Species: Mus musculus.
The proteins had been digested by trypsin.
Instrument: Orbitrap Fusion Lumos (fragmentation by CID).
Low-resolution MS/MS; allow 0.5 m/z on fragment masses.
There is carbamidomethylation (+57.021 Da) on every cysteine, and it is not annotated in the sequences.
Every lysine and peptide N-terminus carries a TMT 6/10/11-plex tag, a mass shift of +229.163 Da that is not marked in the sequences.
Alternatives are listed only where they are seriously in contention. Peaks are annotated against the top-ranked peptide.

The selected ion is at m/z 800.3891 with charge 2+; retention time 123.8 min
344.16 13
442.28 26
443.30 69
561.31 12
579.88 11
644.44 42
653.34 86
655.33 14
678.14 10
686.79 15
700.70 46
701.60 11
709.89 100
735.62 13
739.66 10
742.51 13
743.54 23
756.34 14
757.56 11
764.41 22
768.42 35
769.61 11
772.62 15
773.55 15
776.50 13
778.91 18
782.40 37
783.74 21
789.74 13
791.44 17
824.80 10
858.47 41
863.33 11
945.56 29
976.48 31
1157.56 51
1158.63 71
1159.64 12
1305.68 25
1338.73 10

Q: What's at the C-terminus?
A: Tyrosine (Y).

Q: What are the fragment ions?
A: {"y_3": 442.28, "y_6": 655.33, "y_7": 742.51, "y_11": 1157.56, "b_1": 344.16, "b_2": 443.30, "b_6": 858.47, "b_7": 945.56, "b_10": 1158.63, "b_11": 1305.68, "precursor-H2O(2+)": 791.44, "b_10+i": 1159.64}

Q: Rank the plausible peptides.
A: NVPCGTSGGVM(+15.99)IY (0.99)

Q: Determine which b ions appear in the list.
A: b1, b2, b6, b7, b10 and b11.

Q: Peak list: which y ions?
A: y3, y6, y7 and y11.